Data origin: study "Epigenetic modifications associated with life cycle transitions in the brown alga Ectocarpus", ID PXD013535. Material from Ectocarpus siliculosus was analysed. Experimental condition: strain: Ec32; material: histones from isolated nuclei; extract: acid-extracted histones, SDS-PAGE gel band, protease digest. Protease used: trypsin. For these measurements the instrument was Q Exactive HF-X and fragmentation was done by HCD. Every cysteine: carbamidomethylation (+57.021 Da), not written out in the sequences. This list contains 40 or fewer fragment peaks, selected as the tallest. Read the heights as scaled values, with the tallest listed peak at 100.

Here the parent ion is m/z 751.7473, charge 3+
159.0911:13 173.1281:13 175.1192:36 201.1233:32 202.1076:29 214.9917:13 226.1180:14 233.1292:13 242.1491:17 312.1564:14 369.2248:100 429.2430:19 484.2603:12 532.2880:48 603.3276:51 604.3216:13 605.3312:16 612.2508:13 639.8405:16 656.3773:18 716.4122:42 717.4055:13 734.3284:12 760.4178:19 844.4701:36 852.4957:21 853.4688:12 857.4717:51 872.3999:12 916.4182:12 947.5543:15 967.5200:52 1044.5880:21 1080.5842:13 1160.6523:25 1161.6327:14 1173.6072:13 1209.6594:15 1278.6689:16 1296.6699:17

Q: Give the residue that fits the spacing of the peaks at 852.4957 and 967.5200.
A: The residue mass of aspartate (D) is 115.0269, which matches the gap of 115.0243.

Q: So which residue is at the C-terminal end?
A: R = arginine.

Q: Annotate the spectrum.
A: y1 (175.1192), y3 (369.2248), y4 (532.2880), y5 (603.3276), y6 (716.4122), y7 (844.4701), y9 (1044.5880), b6 (656.3773), b8 (852.4957), b9 (967.5200), b9^2 (484.2603), b11 (1209.6594), b11^2 (605.3312), b12 (1296.6699), b12-H2O (1278.6689), b12-H2O^2 (639.8405), b14-H2O^2 (760.4178), internal-SL-CO (173.1281), internal-SL (201.1233), internal-LQ (242.1491), internal-PVD (312.1564)

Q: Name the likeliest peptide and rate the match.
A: RILESGPVDLESLQLAYPPR 0.99

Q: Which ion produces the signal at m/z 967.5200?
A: The signal at m/z 967.5200 corresponds to b9, namely the first 9 residues (RILESGPVD), charge 1+.

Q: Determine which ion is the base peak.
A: The peak at m/z 369.2248 is the ion y3, which here means the last 3 residues (PPR), charge 1+.

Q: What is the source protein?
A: Large ribosomal subunit protein mL49 (Esi_0000_0053, D8LAV8), residues 29 to 48.

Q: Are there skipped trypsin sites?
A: The missed-cleavage count is 1, with no cut after R1.